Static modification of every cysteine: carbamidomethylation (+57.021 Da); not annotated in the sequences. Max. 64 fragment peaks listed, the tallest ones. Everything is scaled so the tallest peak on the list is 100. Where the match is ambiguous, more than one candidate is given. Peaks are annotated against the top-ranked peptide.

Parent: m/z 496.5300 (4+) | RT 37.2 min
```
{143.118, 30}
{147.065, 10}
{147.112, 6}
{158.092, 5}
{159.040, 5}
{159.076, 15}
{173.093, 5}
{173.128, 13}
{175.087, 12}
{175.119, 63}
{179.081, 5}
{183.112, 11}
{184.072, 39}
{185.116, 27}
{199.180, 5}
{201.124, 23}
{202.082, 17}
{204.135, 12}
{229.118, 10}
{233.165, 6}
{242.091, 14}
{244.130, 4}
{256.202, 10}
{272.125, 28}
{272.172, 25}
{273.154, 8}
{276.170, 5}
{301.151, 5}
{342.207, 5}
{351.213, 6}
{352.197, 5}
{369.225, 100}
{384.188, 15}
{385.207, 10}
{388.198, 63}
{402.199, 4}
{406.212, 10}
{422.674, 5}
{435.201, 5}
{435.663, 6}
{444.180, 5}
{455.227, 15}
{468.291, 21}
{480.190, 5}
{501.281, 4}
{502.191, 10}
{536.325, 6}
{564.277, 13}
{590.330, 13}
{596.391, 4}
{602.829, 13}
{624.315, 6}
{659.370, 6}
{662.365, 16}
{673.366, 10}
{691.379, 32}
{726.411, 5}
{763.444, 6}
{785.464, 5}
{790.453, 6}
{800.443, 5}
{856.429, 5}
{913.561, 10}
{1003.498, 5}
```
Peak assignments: 175.12 -> y1, 272.17 -> y2, 369.23 -> y3, 185.12 -> y3++, 468.29 -> y4, 596.39 -> y5, 913.56 -> y8, 662.37 -> y12++, 726.41 -> y13++, 159.04 -> b1, 272.13 -> b2, 385.21 -> b3, 388.20 -> b6++, 564.28 -> b10++, 158.09 -> y1-NH3, 351.21 -> y3-H2O, 352.20 -> y3-NH3, 244.13 -> a2, 159.08 -> int. SA, 276.17 -> int. FK, 402.20 -> int. KDSA
Matches: {"[Carbamyl]-DLLFKDSAHGFLKVPPR": "probable"}
PTMs: carbamylation on the N-terminus
Formula: C92H143N25O24
Calculated monoisotopic mass: 1982.0738 Da
Backbone bonds with an ion: 13 of 16
Protein: Serotransferrin (TF, P02787)
Species: Homo sapiens
Observed mass: 1982.091 Da

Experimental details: Source species: Homo sapiens. Conditions of this sample: material: lung tissue; clinical group: adjacent non-tumor lung; method: label-free LC-MS/MS, Q Exactive, basic reversed-phase fractionation; fraction: bRPLC fraction 01. Digestion protease: trypsin. The peptide ions were fragmented by HCD.